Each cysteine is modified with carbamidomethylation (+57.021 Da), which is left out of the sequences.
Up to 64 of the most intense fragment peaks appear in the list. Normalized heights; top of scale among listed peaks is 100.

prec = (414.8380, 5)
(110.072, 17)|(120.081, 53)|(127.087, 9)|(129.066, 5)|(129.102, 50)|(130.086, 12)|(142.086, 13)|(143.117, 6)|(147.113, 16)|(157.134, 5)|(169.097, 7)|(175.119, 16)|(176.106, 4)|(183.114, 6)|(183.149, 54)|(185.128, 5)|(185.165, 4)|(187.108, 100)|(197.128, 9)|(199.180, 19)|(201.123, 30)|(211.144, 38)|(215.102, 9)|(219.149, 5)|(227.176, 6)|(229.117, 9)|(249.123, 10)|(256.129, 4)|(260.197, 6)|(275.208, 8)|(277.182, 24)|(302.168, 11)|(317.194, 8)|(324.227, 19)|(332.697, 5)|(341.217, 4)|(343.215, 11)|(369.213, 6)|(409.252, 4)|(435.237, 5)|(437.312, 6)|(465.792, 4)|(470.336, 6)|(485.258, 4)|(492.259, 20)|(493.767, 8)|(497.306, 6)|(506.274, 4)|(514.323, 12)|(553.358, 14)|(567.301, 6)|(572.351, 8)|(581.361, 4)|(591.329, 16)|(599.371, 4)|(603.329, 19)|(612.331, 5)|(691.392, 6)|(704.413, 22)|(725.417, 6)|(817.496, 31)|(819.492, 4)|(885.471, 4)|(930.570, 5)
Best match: LDLKPTGLVFTGHSDTLKK - high, 90%
Mods: none
Chemical formula: C94H156N24O28
Theoretical neutral mass: 2069.1521 Da
Error: +0.7 ppm
Intensity explained: 28%
Bonds covered: 8 of 18
Peak assignments: {"120.081": "imm. F", "129.102": "y1-H2O", "201.123": "a2", "110.072": "imm. H", "147.113": "y1", "130.086": "y1-NH3", "229.117": "b2", "275.208": "y2", "493.767": "y9²⁺", "567.301": "y10²⁺", "369.213": "y17⁵⁺", "725.417": "b7", "691.392": "y6", "256.129": "int. PTG", "885.471": "y8", "485.258": "y9-NH3²⁺"}

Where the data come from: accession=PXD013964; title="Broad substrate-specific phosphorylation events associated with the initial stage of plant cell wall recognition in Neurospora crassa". Source species: Neurospora crassa. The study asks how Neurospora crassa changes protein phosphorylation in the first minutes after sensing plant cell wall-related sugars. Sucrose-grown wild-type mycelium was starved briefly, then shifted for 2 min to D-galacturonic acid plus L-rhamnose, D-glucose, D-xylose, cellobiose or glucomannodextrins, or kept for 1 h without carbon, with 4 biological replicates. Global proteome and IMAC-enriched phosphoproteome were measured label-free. Conditions of this sample: strain: FGSC 2489; genotype: wild type; medium: Vogel's salts, pre-grown on 2% sucrose; treatment: glucomannodextrins; dose: 2 mM; time: 2 minute. Protein cleavage by trypsin. Instrument = Q Exactive.